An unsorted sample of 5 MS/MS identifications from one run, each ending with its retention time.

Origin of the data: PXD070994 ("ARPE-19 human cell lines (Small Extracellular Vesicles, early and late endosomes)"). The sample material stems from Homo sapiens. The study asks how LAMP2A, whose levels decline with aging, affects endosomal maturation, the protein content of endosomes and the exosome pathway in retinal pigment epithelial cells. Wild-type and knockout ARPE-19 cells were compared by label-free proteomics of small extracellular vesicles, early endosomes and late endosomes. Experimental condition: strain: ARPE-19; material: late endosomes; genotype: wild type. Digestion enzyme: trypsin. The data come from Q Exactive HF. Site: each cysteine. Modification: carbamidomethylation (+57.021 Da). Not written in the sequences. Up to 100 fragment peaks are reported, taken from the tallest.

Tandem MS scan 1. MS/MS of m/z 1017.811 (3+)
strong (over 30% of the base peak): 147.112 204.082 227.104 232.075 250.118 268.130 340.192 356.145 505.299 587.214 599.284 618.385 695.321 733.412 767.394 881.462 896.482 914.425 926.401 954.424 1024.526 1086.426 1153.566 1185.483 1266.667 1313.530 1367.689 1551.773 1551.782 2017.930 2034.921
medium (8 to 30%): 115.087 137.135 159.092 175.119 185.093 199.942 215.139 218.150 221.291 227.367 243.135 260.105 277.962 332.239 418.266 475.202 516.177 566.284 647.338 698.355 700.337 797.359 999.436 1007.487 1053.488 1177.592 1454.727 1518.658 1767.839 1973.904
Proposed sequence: ACPEEPLECVVTDPSTLEQYDLSSLAK
Confidence: very high, 99%
Peaks accounted for:
ion	m/z
y1	147.11
internal PS	185.09
a2	204.08
internal TL	215.14
y2	218.15
internal PE	227.10
b2	232.08
internal LE	243.14
internal CV	260.11
internal PEE	356.15
y4	418.27
y5	505.30
internal CPEE	516.18
internal PEEPL	566.28
b5	587.21
internal PLECV	599.28
y6	618.39
internal PEEPLE	695.32
internal PLECVV	698.36
y7	733.41
y14-H2O²⁺	767.39
b7	797.36
y8	896.48
b8	926.40
y9-NH3	1007.49
y9	1024.53
b9	1086.43
y10	1153.57
b10	1185.48
y11	1266.67
y12	1367.69
y13	1454.73
y14	1551.78
y16	1767.84
Retention time: 75.3 min

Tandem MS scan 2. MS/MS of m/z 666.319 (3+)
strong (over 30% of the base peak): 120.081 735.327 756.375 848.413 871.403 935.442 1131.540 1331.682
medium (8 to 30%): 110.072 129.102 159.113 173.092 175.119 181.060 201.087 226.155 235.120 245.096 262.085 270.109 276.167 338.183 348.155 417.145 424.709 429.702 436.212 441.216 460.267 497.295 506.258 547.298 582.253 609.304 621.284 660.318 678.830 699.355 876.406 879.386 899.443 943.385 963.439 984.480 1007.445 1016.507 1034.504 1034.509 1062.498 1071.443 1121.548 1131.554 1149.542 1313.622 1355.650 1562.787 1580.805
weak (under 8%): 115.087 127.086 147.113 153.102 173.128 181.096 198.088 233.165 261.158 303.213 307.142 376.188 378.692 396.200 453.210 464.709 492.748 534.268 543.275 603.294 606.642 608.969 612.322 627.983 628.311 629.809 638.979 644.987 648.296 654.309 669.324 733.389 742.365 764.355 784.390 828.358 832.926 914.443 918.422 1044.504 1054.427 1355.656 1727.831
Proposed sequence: DGPM(ox)PKPHSVSLNDTETR
Confidence: very high, 98%
Peaks accounted for:
ion	m/z
imm. H	110.07
y1	175.12
internal PK	226.16
internal PH	235.12
internal PM(ox)	245.10
b3	270.11
y2	276.17
b4	417.15
y7²⁺	424.71
b8-H2O²⁺	429.70
internal PKPH	460.27
y4	506.26
internal PKPHS	547.30
y16³⁺	608.97
y16³⁺ 13C	609.30
y5	621.28
y11²⁺	629.81
precursor-CH4SO³⁺	644.99
precursor-H2O³⁺	660.32
y12-H2O²⁺	669.32
y6	735.33
y7	848.41
b8	876.41
b9-CH4SO	899.44
y8-NH3	918.42
y8	935.44
b9	963.44
y9-H2O	1016.51
y9	1034.51
b10-H2O	1044.50
b10	1062.50
y10	1121.55
b11-H2O	1131.54
b11	1149.54
y12	1355.66
y14-H2O	1562.79
y14	1580.81
y15	1727.83
Retention time: 23.4 min

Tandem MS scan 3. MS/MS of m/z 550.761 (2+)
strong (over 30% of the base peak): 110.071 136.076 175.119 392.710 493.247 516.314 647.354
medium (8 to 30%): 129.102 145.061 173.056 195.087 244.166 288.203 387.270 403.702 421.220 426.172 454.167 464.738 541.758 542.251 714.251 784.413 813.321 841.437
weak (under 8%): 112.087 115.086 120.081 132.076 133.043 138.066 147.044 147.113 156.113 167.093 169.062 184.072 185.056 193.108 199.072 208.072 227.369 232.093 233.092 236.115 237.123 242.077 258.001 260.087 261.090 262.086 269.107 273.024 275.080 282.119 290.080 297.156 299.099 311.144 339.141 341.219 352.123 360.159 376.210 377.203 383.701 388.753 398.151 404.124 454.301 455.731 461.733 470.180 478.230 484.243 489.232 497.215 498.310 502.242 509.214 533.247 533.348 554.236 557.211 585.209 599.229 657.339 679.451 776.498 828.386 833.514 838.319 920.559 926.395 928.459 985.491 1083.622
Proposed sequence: DGSGHMEVLR
Confidence: very high, 99%
Peaks accounted for:
ion	m/z
imm. H	110.07
imm. R-NH3	112.09
a2	145.06
internal GH-CO	167.09
b2	173.06
y1	175.12
internal GH	195.09
a3	232.09
b3-H2O	242.08
b3	260.09
internal ME	261.09
internal HM	269.11
internal SGH	282.12
y2	288.20
b4-H2O	299.10
internal GSGH	339.14
internal MEV	360.16
y6-H2O²⁺	383.70
y3	387.27
y6²⁺	392.71
internal HME	398.15
y7²⁺	421.22
a5	426.17
b5	454.17
y8-H2O²⁺	455.73
y8²⁺	464.74
y9-H2O²⁺	484.24
y9²⁺	493.25
internal HMEV	497.22
y4	516.31
precursor-H2O²⁺	541.76
precursor-NH3²⁺	542.25
a6	557.21
b6	585.21
y5	647.35
b7	714.25
y6	784.41
b8	813.32
y7	841.44
b9	926.40
y8	928.46
y9	985.49
Retention time: 28.7 min

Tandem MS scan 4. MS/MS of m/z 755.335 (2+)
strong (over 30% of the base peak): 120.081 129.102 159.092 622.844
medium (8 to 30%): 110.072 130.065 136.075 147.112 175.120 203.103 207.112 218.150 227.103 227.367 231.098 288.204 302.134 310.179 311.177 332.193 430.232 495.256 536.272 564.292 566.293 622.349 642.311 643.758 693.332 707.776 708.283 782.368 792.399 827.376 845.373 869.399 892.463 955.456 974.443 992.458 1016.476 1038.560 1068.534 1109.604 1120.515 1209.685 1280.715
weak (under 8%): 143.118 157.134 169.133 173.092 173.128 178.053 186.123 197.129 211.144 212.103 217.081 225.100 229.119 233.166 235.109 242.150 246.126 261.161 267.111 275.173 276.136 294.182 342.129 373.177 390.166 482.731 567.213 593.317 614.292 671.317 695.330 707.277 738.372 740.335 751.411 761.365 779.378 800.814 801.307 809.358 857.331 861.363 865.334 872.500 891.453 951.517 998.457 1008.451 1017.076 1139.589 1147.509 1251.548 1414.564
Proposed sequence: SFQMFSSEAYGQK
Confidence: very high, 99%
Peaks accounted for:
ion	m/z
imm. F	120.08
y1-H2O	129.10
imm. Y	136.08
y1	147.11
a2	207.11
b2	235.11
y2	275.17
y3	332.19
y4	495.26
y5	566.29
y6	695.33
y7	782.37
y8	869.40
y9-H2O	998.46
y9	1016.48
y10	1147.51
Retention time: 77.0 min

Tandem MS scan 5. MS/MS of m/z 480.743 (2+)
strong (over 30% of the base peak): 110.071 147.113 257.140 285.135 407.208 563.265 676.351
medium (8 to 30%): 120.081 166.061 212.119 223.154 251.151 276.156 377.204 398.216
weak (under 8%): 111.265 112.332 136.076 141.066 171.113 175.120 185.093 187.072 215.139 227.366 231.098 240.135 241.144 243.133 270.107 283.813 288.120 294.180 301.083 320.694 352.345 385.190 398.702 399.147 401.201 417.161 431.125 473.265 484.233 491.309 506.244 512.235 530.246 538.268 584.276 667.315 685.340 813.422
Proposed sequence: FHIGETEK
Confidence: very high, 99%
Peaks accounted for:
ion	m/z
imm. H	110.07
imm. F	120.08
y1	147.11
internal IG	171.11
internal GE	187.07
internal HI-CO	223.15
internal ET	231.10
internal HI	251.15
a2	257.14
internal GET-H2O	270.11
y2	276.16
b2	285.14
internal GET	288.12
y3	377.20
b3	398.22
y7-NH3²⁺	398.70
internal IGET	401.20
y7²⁺	407.21
internal GETE	417.16
y4	506.24
y5	563.27
b5	584.28
b6-H2O	667.32
y6	676.35
b6	685.34
y7	813.42
Retention time: 76.4 min